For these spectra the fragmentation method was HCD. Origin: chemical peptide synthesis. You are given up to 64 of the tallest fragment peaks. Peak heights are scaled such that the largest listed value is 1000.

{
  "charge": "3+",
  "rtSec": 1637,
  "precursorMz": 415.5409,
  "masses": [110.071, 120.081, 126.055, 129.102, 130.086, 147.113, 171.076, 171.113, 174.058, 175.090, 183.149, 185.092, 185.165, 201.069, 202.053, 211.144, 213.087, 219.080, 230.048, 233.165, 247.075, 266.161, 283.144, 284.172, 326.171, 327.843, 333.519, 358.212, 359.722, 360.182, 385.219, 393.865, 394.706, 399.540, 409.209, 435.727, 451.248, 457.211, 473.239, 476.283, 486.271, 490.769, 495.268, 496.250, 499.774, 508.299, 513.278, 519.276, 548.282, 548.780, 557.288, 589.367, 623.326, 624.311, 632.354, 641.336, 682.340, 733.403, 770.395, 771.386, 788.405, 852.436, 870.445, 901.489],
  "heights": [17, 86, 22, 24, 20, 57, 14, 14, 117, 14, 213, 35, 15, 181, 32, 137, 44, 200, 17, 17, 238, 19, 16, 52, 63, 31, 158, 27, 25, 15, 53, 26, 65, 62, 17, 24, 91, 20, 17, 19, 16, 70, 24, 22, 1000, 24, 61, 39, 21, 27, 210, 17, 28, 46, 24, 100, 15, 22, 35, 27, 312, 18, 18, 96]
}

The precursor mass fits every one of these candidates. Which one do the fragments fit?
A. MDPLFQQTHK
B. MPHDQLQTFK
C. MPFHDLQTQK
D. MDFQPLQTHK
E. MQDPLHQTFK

MDPLFQQTHK, choice A. Matched b and y ions: 13 for A, 2 for B, 2 for C, 7 for D and 2 for E.

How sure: firm
Fragment annotation:
- 110.071: immonium H
- 120.081: immonium F
- 129.102: y1-H2O
- 130.086: y1-NH3
- 147.113: y1
- 183.149: int. PL-CO
- 185.092: int. DP-CO
- 211.144: int. PL
- 213.087: int. DP
- 219.080: a2
- 247.075: b2
- 266.161: y2-H2O
- 284.172: y2
- 326.171: int. DPL
- 333.519: y8^3
- 358.212: int. PLF
- 385.219: y3
- 394.706: y6^2
- 451.248: y7^2
- 457.211: b4
- 473.239: int. DPLF
- 486.271: int. PLFQ
- 490.769: y8-H2O^2
- 495.268: y4-H2O
- 496.250: y4-NH3
- 499.774: y8^2
- 513.278: y4
- 548.282: y9-H2O^2
- 548.780: y9-NH3^2
- 557.288: y9^2
- 623.326: y5-H2O
- 624.311: y5-NH3
- 641.336: y5
- 770.395: y6-H2O
- 788.405: y6
- 901.489: y7